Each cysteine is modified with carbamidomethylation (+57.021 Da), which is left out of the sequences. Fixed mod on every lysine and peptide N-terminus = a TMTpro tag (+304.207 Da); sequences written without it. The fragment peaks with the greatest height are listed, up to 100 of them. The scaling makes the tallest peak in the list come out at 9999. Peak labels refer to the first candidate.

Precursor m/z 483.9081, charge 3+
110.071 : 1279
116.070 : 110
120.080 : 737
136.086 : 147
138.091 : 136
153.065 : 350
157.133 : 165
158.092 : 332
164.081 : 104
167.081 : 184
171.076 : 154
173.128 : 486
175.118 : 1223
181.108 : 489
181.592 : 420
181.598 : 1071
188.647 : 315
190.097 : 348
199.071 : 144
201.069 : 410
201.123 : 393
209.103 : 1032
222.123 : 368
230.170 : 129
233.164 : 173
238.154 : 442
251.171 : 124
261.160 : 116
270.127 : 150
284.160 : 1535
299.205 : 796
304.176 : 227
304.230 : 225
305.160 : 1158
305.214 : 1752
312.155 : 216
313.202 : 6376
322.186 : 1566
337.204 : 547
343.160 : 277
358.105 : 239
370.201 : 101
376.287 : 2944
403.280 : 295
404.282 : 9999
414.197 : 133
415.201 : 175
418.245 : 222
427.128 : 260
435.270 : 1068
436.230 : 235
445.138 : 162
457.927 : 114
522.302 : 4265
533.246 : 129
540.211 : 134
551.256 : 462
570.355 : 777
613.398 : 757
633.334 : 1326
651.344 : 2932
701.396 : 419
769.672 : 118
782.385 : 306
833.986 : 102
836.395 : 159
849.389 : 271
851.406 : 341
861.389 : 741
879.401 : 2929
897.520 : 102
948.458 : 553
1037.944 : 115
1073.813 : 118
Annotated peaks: 175.118 = y1 +R | 322.186 = y2 +F | 435.270 = y3 +L | 522.302 = y4 +S | 651.344 = y5 +E | 782.385 = y6 +M | 404.282 = b1 +V | 158.092 = y1-NH3 | 304.176 = y2-H2O | 305.160 = y2-NH3 | 418.245 = y3-NH3 | 633.334 = y5-H2O | 851.406 = y7-H3PO4 | 948.458 = y8-H3PO4 | 570.355 = b3-H3PO4 | 701.396 = b4-H3PO4 | 376.287 = a1 | 173.128 = internal-SL-CO | 201.123 = internal-SL | 233.164 = internal-LF-CO | 261.160 = internal-LF | 120.080 = immonium F | 305.214 = whole tag
Call: VPS[+79.9663]MESLFR [99%]
Mods: phosphorylation on S3; Calculated monoisotopic mass: 1448.7059 Da; Intensity explained: 56%; Backbone bonds with an ion: 7 of 8; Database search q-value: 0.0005; From protein: Golgin subfamily A member 4 (Golga4, Q91VW5); Position in protein: 91-99; Precursor neutral mass: 1448.702 Da; Order not fixed by the main ion series: P2-S3

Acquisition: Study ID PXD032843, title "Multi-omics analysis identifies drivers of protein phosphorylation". The sample was sourced from Mus musculus. Sample conditions: strain: Collaborative Cross strains (mixed in multiplex); material: heart; treatment: fasted 6 hours; extract: Fe-NTA phosphopeptide enrichment; multiplexed samples: male and female mice of 58 Collaborative Cross strains plus pooled reference. Proteins were cut into peptides with trypsin. Ion dissociation was performed by HCD.